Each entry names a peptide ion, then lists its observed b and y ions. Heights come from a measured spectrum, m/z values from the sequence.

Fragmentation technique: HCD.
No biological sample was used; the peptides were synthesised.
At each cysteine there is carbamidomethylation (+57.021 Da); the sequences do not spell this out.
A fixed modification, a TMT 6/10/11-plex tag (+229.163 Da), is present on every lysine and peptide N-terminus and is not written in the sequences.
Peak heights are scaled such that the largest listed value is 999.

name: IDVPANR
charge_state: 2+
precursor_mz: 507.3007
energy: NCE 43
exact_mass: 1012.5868
ions:
  175.12: 619  # y1
  229.13: 50  # y4^2
  289.16: 60  # y2
  343.25: 140  # b1
  360.20: 30  # y3
  457.25: 230  # y4
  458.28: 999  # b2
  556.32: 490  # y5
  671.35: 50  # y6
  725.44: 20  # b5

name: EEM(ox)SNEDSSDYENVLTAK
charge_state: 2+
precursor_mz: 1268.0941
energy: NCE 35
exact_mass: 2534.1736
ions:
  359.21: 376  # b1
  376.28: 999  # y1
  447.31: 739  # y2
  488.26: 610  # b2
  548.36: 947  # y3
  635.29: 91  # b3
  661.44: 791  # y4
  722.32: 52  # b4
  760.51: 221  # y5
  836.37: 65  # b5
  874.56: 363  # y6
  965.41: 117  # b6
  1003.60: 182  # y7
  1080.44: 311  # b7
  1166.66: 584  # y8
  1281.69: 130  # y9
  1368.72: 117  # y10
  1369.53: 195  # b10
  1455.75: 454  # y11
  1661.63: 39  # b12
  1699.82: 52  # y13
  1775.68: 78  # b13
  1813.87: 78  # y14
  1874.74: 52  # b14

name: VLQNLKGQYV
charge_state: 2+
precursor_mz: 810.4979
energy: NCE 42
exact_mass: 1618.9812
ions:
  281.15: 40  # y2
  329.24: 999  # b1
  442.32: 430  # b2
  570.38: 340  # b3
  577.89: 80  # b6^2
  606.40: 60  # b7^2
  670.43: 80  # b8^2
  684.42: 380  # b4
  797.51: 130  # b5
  823.49: 120  # y5
  936.57: 60  # y6
  1050.61: 30  # y7
  1178.67: 30  # y8
  1291.76: 30  # y9

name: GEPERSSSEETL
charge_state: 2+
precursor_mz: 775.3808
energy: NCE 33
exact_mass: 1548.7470
ions:
  132.10: 60  # y1
  233.15: 280  # y2
  287.19: 100  # b1
  362.19: 30  # y3
  416.23: 839  # b2
  443.24: 90  # b6^2
  486.75: 70  # b7^2
  530.27: 80  # b8^2
  594.79: 539  # b9^2
  642.33: 230  # b4
  659.31: 999  # b10^2
  709.83: 889  # b11^2
  798.43: 30  # b5
  908.43: 160  # y8
  1134.53: 380  # y10
  1188.57: 30  # b9
  1263.57: 20  # y11
  1317.61: 50  # b10

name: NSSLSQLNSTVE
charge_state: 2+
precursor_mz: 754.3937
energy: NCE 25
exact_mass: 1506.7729
ions:
  148.06: 217  # y1
  247.13: 492  # y2
  348.18: 130  # y3
  435.21: 174  # y4
  631.36: 608  # b4
  718.39: 405  # b5
  846.45: 999  # b6
  959.54: 738  # b7
  1073.58: 376  # b8
  1160.61: 159  # b9
  1261.66: 174  # b10

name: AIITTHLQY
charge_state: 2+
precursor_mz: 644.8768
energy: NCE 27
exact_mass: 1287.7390
ions:
  182.08: 20  # y1
  301.21: 20  # b1
  310.14: 120  # y2
  414.29: 50  # b2
  423.22: 60  # y3
  433.77: 939  # b6^2
  490.31: 649  # b7^2
  527.38: 90  # b3
  554.34: 999  # b8^2
  560.28: 70  # y4
  628.42: 130  # b4
  661.33: 10  # y5
  729.47: 599  # b5
  762.38: 10  # y6
  866.53: 380  # b6
  875.46: 10  # y7
  979.61: 250  # b7